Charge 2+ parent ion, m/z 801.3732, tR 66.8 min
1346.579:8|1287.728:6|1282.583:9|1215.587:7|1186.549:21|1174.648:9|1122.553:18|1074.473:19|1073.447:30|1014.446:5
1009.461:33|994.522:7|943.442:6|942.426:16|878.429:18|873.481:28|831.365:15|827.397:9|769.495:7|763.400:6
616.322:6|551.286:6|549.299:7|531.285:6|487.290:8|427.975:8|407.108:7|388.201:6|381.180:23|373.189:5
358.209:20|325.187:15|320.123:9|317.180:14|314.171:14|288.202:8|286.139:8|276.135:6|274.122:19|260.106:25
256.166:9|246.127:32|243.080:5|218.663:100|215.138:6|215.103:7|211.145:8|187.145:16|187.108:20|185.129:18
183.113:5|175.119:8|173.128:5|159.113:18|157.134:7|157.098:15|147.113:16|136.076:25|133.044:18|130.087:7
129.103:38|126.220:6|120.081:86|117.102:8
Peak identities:
mz,ion
147.113,y1
381.180,y3
551.286,y5
827.397,y7
942.426,y8
1186.549,y10
1346.579,y11
157.098,b2
256.166,b3
130.087,y1-17
317.180,y3-64
487.290,y5-64
763.400,y7-64
878.429,y8-64
1009.461,y9-64
1122.553,y10-64
1282.583,y11-64
129.103,a2
373.189,int VC[+57.0215]I
120.081,imm(F)
133.044,imm(C(cam))
Interpretation: GVVC[+57.0215]IMDFEGLSM[+15.9949]K - 99%
Mods: carbamidomethylation on C4 and oxidation on M13
Share of listed intensity explained: 39%
Cleavages seen: 8 of 13
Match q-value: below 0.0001
Stretches of unproven order: G1-V2, I5-M6, F8-E9, G10-L11, S12-M13
Looks chimeric with: IAELTSLPFVTAPNK (2+), giving b2 185.129, b3 314.171, y3 358.209, y8 873.481, y11 1174.648, y12 1287.728

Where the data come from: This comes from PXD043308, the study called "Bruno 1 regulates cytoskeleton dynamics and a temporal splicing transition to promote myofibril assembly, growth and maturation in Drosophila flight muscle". This one is from Drosophila melanogaster. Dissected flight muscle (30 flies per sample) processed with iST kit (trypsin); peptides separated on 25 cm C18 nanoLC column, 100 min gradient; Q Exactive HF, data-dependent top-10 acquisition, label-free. Conditions of this sample: material: flight muscle. Digestion was done with trypsin. Spectra were recorded on Q Exactive HF using HCD fragmentation.